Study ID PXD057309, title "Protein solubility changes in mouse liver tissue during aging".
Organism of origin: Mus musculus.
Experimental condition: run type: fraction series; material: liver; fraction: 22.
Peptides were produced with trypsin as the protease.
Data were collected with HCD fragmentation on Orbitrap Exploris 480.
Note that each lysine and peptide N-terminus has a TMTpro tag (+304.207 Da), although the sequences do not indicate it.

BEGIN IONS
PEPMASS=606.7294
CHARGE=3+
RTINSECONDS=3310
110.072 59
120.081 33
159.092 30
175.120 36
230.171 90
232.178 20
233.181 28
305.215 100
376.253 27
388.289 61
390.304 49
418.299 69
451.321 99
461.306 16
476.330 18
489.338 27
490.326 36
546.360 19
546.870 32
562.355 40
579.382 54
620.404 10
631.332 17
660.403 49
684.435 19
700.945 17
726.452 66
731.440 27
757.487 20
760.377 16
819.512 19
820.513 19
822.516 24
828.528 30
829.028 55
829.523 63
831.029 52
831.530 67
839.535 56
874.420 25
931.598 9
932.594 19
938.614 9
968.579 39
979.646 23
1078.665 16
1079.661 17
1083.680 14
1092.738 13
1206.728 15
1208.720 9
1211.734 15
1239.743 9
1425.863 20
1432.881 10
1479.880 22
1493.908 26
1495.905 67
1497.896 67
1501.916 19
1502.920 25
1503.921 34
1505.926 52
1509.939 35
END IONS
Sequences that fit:
- IKELFQK | 99%
Mods: only the fixed ones
Monoisotopic mass: 1817.1596 Da
Explained intensity: 36%
Neutral mass: 1817.166 Da
Order not fixed by the main ion series: none
Ions assigned: {"intact tag": 305.215, "y1": 451.321, "b1": 418.299, "y3": 726.452, "y4": 839.535, "y2": 579.382, "a1": 390.304, "y2-NH3": 562.355, "y5": 968.579, "b3²⁺": 490.326, "imm. F": 120.081, "b4²⁺": 546.870, "y4-NH3": 822.516, "b3": 979.646, "b6²⁺": 684.435, "y6²⁺": 700.945, "b4": 1092.738, "b5²⁺": 620.404}